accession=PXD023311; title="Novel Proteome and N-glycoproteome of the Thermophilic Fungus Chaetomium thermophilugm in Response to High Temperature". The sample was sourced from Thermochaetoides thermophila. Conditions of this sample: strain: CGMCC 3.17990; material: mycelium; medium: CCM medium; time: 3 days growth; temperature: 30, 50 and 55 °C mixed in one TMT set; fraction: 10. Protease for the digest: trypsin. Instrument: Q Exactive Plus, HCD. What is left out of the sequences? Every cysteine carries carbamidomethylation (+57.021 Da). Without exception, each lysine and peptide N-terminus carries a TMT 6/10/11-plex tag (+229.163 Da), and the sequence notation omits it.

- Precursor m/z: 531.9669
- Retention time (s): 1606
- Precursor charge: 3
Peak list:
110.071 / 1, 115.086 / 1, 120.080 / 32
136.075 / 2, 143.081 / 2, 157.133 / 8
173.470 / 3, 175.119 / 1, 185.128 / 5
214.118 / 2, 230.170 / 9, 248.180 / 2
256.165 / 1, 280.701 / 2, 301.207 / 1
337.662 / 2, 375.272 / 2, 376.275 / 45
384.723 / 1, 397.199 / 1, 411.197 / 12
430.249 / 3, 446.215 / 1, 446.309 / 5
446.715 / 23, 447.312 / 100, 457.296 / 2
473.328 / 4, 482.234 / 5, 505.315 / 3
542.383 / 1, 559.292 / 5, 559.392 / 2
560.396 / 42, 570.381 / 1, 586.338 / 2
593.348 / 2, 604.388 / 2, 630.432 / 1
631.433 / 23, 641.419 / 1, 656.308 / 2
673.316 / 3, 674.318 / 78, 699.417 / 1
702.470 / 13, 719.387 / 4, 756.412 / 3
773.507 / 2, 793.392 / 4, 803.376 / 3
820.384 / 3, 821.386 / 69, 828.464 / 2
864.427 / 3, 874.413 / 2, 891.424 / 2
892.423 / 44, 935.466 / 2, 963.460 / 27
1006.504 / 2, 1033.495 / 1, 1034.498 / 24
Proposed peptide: AEEDFAAALAK, 99%
Bonds covered: 10 of 10
From protein: Mitochondrial import receptor subunit-like protein (CTHT_0062880, G0SE88)
Order not fixed by the main ion series: none
Matched peaks:
y2: 447.312
b4: 674.318
b5: 821.386
y1: 376.275
b6: 892.423
y3: 560.396
immonium F: 120.080
b7: 963.460
b8: 1034.498
y4: 631.433
y5: 702.470
intact tag: 230.170
internal AL-CO: 157.133
internal AL: 185.128
b3: 559.292
a5: 793.392
a6: 864.427
b5-H2O: 803.376
b2: 430.249
b4-H2O: 656.308
internal AA: 143.081
a7: 935.466
y3++: 280.701
b6-H2O: 874.413
internal AAA: 214.118
y6: 773.507
a8: 1006.504
b1: 301.207
internal AAL: 256.165
y3-H2O: 542.383
internal AA-CO: 115.086